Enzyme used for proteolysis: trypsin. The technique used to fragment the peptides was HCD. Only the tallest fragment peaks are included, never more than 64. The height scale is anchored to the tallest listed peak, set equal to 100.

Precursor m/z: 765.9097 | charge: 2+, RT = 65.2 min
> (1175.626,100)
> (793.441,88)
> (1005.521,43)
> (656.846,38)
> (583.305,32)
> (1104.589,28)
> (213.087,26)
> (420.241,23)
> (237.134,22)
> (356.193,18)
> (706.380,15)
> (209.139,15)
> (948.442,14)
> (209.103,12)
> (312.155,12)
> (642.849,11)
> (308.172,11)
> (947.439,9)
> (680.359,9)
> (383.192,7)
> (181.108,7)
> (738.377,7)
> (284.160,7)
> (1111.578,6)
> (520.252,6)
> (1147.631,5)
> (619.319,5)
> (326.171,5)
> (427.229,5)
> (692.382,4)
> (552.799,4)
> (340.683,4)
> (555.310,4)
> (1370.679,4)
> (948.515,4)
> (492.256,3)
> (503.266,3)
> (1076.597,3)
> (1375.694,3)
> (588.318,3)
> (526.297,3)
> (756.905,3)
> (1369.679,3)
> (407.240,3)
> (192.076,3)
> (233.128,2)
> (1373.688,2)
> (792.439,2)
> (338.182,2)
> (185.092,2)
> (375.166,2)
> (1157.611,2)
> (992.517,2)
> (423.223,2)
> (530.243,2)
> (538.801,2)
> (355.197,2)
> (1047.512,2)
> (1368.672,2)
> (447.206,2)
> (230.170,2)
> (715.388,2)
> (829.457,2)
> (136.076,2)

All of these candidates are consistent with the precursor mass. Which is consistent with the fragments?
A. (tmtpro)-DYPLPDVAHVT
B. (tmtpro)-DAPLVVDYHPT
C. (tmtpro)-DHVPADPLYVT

The answer is A. b and y ions matched in the spectrum: 15 for A, 3 for B and 4 for C.

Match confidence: 0.99
Fragment ions: 1175.626 is b(8); 793.441 is b(4); 1005.521 is b(6); 656.846 is b(9)++; 583.305 is b(2); 1104.589 is b(7); 213.087 is int. PD; 420.241 is b(1); 237.134 is int. HV; 356.193 is y(3); 706.380 is b(10)++; 209.139 is int. HV-CO; 209.103 is int. AH; 312.155 is int. PDV; 308.172 is int. VAH; 680.359 is b(3); 383.192 is int. PDVA; 181.108 is int. AH-CO; 738.377 is y(7); 1111.578 is y(10); 520.252 is int. PDVAH; 1147.631 is a(8); 619.319 is int. PDVAHV; 326.171 is int. LPD; 427.229 is y(4); 555.310 is a(2); 948.515 is y(9); 1076.597 is a(7); 526.297 is y(5); 756.905 is prec-H2O++; 407.240 is int. VAHV; 338.182 is y(3)-H2O; 185.092 is int. PD-CO; 1157.611 is b(8)-H2O; 423.223 is int. PLPD; 136.076 is Y immonium